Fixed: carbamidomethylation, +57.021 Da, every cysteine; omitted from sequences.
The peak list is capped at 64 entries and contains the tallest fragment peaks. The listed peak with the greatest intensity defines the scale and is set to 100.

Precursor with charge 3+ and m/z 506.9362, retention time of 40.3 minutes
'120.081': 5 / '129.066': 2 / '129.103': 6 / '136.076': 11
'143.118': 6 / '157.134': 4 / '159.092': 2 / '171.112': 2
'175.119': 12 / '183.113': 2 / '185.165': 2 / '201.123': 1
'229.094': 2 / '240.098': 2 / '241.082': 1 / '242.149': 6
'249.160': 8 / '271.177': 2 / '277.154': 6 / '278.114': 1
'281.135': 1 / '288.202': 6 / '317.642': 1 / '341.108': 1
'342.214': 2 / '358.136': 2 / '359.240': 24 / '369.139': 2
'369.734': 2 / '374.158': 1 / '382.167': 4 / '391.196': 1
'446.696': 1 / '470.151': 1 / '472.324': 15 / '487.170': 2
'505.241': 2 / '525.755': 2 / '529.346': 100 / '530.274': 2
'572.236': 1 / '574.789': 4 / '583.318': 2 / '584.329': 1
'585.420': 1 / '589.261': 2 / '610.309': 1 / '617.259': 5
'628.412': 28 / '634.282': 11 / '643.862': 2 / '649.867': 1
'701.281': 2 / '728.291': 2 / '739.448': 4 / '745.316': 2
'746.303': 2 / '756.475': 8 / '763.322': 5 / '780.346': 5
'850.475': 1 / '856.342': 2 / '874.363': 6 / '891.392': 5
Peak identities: 175.119 is y1 +R | 288.202 is y2 +I | 359.240 is y3 +A | 472.324 is y4 +L | 529.346 is y5 +G | 628.412 is y6 +V | 756.475 is y7 +Q | 277.154 is b2 +LY | 391.196 is b3 +N | 505.241 is b4 +N | 634.282 is b5 +E | 763.322 is b6 +E | 891.392 is b7 +Q | 271.177 is y2-17 | 342.214 is y3-17 | 739.448 is y7-17 | 617.259 is b5-17 | 745.316 is b6-18 | 746.303 is b6-17 | 874.363 is b7-17 | 249.160 is a2 | 143.118 is internal-GL-28 | 171.112 is internal-GL | 229.094 is internal-NN | 242.149 is internal-GLA | 278.114 is internal-YN | 358.136 is internal-NNE | 136.076 is Imm-Y
Sequence: LYNNEEQVGLAIR (prob. 0.99)
Formula: C66H107N19O22; Cleavages seen: 11 of 12; Precursor neutral mass: 1517.787 Da

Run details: The sample was obtained from Homo sapiens. Fragment ions were generated by HCD.